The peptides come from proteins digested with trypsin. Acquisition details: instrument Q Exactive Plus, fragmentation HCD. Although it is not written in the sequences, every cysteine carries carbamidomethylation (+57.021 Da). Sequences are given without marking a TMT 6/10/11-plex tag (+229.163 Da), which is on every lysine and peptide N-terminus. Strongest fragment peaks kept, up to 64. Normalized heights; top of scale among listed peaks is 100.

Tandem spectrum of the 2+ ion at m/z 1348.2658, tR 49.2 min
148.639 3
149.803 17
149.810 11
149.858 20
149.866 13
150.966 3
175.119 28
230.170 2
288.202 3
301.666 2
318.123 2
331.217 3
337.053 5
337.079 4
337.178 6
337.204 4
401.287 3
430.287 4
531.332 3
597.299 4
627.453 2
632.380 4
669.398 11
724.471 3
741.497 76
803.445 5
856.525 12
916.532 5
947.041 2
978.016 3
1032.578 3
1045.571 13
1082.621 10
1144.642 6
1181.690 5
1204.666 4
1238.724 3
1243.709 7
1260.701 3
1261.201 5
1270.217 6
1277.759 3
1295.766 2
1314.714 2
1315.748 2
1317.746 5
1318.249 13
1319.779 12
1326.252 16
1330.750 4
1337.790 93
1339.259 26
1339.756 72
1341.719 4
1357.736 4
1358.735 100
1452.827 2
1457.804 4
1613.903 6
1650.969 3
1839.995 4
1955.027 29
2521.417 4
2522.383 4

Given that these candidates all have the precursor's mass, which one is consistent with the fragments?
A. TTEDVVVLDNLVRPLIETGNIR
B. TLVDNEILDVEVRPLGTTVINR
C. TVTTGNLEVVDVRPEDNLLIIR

Answer: C (TVTTGNLEVVDVRPEDNLLIIR).

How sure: 99%
Labelled peaks: y1 = 175.119 | whole tag = 230.170 | y2 = 288.202 | b1 = 331.217 | y3 = 401.287 | b2 = 430.287 | b3 = 531.332 | y5 = 627.453 | b4 = 632.380 | y11^2 = 669.398 | y6-17 = 724.471 | y6 = 741.497 | b6 = 803.445 | y7 = 856.525 | b7 = 916.532 | y16^2 = 947.041 | b16^2 = 978.016 | y18^2 = 1032.578 | b8 = 1045.571 | y9 = 1082.621 | b9 = 1144.642 | b20^2 = 1204.666 | y10 = 1238.724 | b10 = 1243.709 | b21^2 = 1261.201 | y11-18 = 1319.779 | y11 = 1337.790 | precursor-18^2 = 1339.259 | precursor-17^2 = 1339.756 | b11-17 = 1341.719 | b11 = 1358.735 | y12 = 1452.827 | b12 = 1457.804 | b13 = 1613.903 | b15 = 1839.995 | b16 = 1955.027 | b21 = 2521.417